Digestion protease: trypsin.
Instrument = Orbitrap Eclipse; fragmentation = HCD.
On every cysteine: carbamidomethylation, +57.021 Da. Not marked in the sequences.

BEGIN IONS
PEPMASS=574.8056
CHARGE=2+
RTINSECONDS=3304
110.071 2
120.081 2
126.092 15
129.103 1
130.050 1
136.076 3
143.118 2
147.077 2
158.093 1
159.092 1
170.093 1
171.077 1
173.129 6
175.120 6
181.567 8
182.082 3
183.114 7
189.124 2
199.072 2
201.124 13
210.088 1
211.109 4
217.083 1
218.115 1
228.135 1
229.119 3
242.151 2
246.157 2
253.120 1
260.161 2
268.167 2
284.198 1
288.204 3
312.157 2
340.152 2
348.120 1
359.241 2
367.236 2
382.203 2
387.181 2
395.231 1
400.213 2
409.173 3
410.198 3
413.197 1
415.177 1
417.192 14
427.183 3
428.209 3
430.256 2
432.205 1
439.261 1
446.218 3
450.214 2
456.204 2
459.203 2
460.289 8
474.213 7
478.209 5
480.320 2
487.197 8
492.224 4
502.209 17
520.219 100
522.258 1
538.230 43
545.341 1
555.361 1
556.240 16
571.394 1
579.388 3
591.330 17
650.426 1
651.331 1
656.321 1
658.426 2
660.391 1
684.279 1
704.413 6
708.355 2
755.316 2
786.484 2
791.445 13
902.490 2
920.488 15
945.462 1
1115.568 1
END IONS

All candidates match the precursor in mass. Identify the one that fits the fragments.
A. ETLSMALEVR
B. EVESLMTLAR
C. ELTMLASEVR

Candidate B, EVESLMTLAR.

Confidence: almost certain
Ions assigned:
  591.330 y5+
  920.488 y8+
  201.124 a2+
  791.445 y7+
  460.289 y4+
  175.120 y1+
  704.413 y6+
  211.109 b2-H2O+
  229.119 b2+
  427.183 b4-H2O+
  359.241 y3+
  340.152 b3-H2O+
  246.157 y2+
  158.093 y1-NH3+